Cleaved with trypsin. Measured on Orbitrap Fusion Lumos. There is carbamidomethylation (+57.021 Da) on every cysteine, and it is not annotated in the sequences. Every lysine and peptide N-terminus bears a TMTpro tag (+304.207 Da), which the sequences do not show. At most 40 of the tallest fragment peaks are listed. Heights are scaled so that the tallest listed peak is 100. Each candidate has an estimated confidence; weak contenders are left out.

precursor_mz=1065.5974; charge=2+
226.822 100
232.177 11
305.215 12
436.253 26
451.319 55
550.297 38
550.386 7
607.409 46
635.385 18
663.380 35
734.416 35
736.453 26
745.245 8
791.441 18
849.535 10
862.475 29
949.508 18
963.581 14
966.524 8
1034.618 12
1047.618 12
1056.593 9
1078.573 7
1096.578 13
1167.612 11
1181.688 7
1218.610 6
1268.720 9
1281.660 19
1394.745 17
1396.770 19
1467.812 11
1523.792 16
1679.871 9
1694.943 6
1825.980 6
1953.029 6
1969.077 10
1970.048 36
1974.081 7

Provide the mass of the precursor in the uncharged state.
First m/z − 1.00728, then × 2: 2129.180 Da.

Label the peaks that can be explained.
y1+ = 451.32; y2+ = 550.39; y3+ = 607.41; y4+ = 736.45; y5+ = 849.54; y6+ = 963.58; y7+ = 1034.62; y8+ = 1181.69; y9+ = 1268.72; y11+ = 1396.77; y12+ = 1467.81; y14+ = 1694.94; b1+ = 436.25; b2+ = 550.30; b3+ = 663.38; b4+ = 734.42; b5+ = 791.44; b6+ = 862.48; b7+ = 949.51; b8+ = 1096.58; b9+ = 1167.61; b10+ = 1281.66; b11+ = 1394.75; b12+ = 1523.79; b14+ = 1679.87; b8-H2O+ = 1078.57; a3+ = 635.39; p-H2O++ = 1056.59; cleaved tag = 305.22

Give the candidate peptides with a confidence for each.
#1 MNIAGASFANIEGVK: high

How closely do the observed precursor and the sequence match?
Taking 1065.5973 as the calculated m/z, the error equals +0.1 ppm.

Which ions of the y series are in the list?
y1, y2, y3, y4, y5, y6, y7, y8, y9, y11, y12 and y14.